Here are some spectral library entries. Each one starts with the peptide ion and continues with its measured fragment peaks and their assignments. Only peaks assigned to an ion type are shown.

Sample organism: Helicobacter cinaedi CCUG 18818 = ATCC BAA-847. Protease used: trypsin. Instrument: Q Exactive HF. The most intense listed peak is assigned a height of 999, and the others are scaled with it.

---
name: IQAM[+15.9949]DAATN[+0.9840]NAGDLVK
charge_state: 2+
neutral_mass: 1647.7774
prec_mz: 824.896
mass: [129.10, 130.09, 147.11, 172.11, 200.10, 214.15, 219.08, 225.12, 242.15, 244.09, 246.18, 258.11, 263.07, 286.14, 313.19, 334.11, 347.14, 358.14, 359.26, 405.14, 460.22, 474.30, 531.31, 602.35, 716.39, 759.35, 814.41, 831.42, 914.45, 932.47, 985.50, 986.49, 1003.51, 1074.55, 1171.56, 1172.53, 1189.57, 1272.61, 1336.62, 1343.64, 1389.64, 1407.65]
rel_int: [241, 175, 312, 79, 103, 74, 185, 334, 999, 54, 188, 45, 120, 53, 533, 440, 110, 50, 182, 209, 66, 83, 283, 346, 854, 88, 50, 673, 99, 879, 57, 62, 759, 442, 90, 71, 590, 229, 177, 482, 51, 302]
label: ["y1-H2O", "y1-NH3", "y1", "internal QA-CO", "internal QA", "a2", "internal AM[+15.9949]", "b2-NH3", "b2", "internal AGD", "y2", "internal DAA", "internal M[+15.9949]D", "internal GDL", "b3", "internal AM[+15.9949]D", "internal QAM[+15.9949]", "internal N[+0.9840]NAG", "y3", "internal AM[+15.9949]DA", "b4", "y4", "y5", "y6", "y7", "y15-H2O(2+)", "y8-NH3", "y8", "y9-H2O", "y9", "y10-H2O", "y10-NH3", "y10", "y11", "y12-H2O", "y12-NH3", "y12", "y13-CH4SO", "y13", "y14-CH4SO", "y14-H2O", "y14"]
How sure: probable, 95%

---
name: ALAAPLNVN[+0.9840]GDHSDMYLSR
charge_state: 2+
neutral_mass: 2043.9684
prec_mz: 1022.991
mass: [141.10, 157.13, 169.10, 175.12, 183.15, 185.13, 186.12, 211.14, 214.12, 228.13, 228.17, 240.14, 245.13, 256.17, 262.15, 282.18, 299.21, 325.19, 327.20, 353.22, 375.23, 424.26, 537.34, 538.29, 539.28, 590.76, 634.36, 639.26, 639.76, 648.27, 669.34, 697.80, 746.31, 750.45, 754.83, 784.36, 811.37, 850.89, 851.38, 859.89, 871.40, 886.40, 886.91, 895.41, 930.93, 931.43, 990.45, 991.44, 1008.46, 1123.48, 1162.50, 1163.49, 1180.51, 1278.51, 1295.53, 1376.59, 1394.60, 1491.61, 1508.65, 1621.73, 1718.78]
rel_int: [44, 294, 72, 93, 195, 542, 57, 240, 66, 46, 29, 55, 23, 991, 110, 104, 93, 568, 148, 52, 102, 269, 25, 94, 139, 47, 43, 23, 27, 143, 453, 64, 58, 30, 184, 70, 67, 101, 170, 494, 158, 31, 64, 109, 25, 35, 26, 35, 558, 82, 26, 42, 653, 112, 999, 38, 233, 36, 188, 47, 297]
label: ["internal AP-CO", "a2", "internal AP", "y1", "internal PL-CO", "b2", "internal NV-CO", "internal PL", "internal NV", "internal LN", "a3", "internal AAP", "y2-NH3", "b3", "y2", "internal APL", "a4", "internal PLN", "b4", "internal LAAP", "y3", "b5", "b6", "y4", "internal PLNVN[+0.9840]", "y10(2+)", "b7-NH3", "y11-H2O(2+)", "y11-NH3(2+)", "y11(2+)", "y5", "y12(2+)", "y13-NH3(2+)", "b8", "y13(2+)", "y6", "y14(2+)", "y15-H2O(2+)", "y15-NH3(2+)", "y15(2+)", "y7", "y16-H2O(2+)", "y16-H2O(2+) isotope", "y16(2+)", "y17(2+)", "y17(2+) isotope", "y8-H2O", "y8-NH3", "y8", "y9", "y10-H2O", "y10-NH3", "y10", "y11-NH3", "y11", "y12-H2O", "y12", "y13-NH3", "y13", "y14", "y15"]
How sure: confident, 99%

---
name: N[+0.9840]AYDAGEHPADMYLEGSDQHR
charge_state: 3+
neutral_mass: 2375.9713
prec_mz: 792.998
mass: [101.07, 110.07, 136.08, 159.08, 169.06, 175.12, 187.07, 243.14, 266.13, 279.10, 324.13, 350.16, 405.68, 414.69, 440.24, 465.16, 682.30, 699.32, 810.35, 819.37, 819.85, 828.36, 859.32, 941.44, 956.37, 956.91, 1014.42, 1095.98, 1104.50, 1142.44, 1235.54, 1273.47, 1436.54, 1518.66]
rel_int: [99, 172, 999, 296, 51, 199, 132, 50, 59, 86, 51, 57, 80, 68, 270, 70, 64, 658, 190, 58, 63, 723, 90, 377, 57, 151, 123, 85, 124, 111, 83, 173, 118, 249]
label: ["immonium Q", "immonium H", "immonium Y", "a2", "b2-H2O", "y1", "b2", "internal LE", "internal QH", "internal YD", "internal GEH", "y6(2+)", "y7-H2O(2+)", "y7(2+)", "y3", "b4", "y6-NH3", "y6", "y7-H2O", "y14-H2O(2+)", "y14-NH3(2+)", "y7", "b8", "y8", "b9", "y17(2+)", "y18(2+)", "y19(2+)", "y9", "b11", "y10", "b12", "b13", "y13"]
How sure: confident, 98%

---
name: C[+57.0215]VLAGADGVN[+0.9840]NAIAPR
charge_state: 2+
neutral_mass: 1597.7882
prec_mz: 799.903
mass: [133.04, 141.10, 157.13, 169.10, 175.12, 185.13, 213.16, 232.11, 242.15, 255.15, 260.11, 272.17, 326.18, 343.21, 345.20, 373.19, 444.23, 456.29, 527.33, 624.34, 641.37, 739.37, 756.40, 855.47, 912.49, 1027.52, 1098.56, 1155.58, 1226.62, 1339.70]
rel_int: [88, 58, 33, 77, 75, 37, 27, 999, 35, 49, 869, 198, 28, 208, 47, 411, 56, 44, 131, 46, 655, 48, 467, 67, 477, 276, 122, 598, 460, 284]
label: ["a1", "internal AP-CO", "internal LA-CO", "internal AP", "y1", "internal LA", "internal VL", "a2", "internal LAG", "y2-NH3", "b2", "y2", "y3-NH3", "y3", "a3", "b3", "b4", "y4", "y5", "y6-NH3", "y6", "y7-NH3", "y7", "y8", "y9", "y10", "y11", "y12", "y13", "y14"]
How sure: confident, 98%

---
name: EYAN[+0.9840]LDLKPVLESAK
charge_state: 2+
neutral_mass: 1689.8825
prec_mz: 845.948
mass: [129.10, 130.09, 136.08, 147.11, 200.14, 201.12, 218.15, 265.12, 275.10, 293.11, 305.18, 342.21, 344.15, 346.14, 461.17, 547.32, 606.87, 664.38, 699.90, 743.43, 837.45, 871.52, 984.62, 1099.62, 1212.72, 1327.76, 1398.79]
rel_int: [790, 143, 181, 427, 235, 161, 111, 516, 155, 260, 204, 99, 271, 130, 108, 102, 216, 263, 146, 999, 87, 291, 252, 297, 110, 141, 105]
label: ["y1-H2O", "y1-NH3", "immonium Y", "y1", "y2-H2O", "y2-NH3", "y2", "a2", "b2-H2O", "b2", "y3", "internal LDL", "internal N[+0.9840]LD", "b3-H2O", "b4-H2O", "y5", "y11(2+)", "y12(2+)", "y13(2+)", "y7", "parent-NH3(2+)", "y8", "y9", "y10", "y11", "y12", "y13"]
How sure: confident, 99%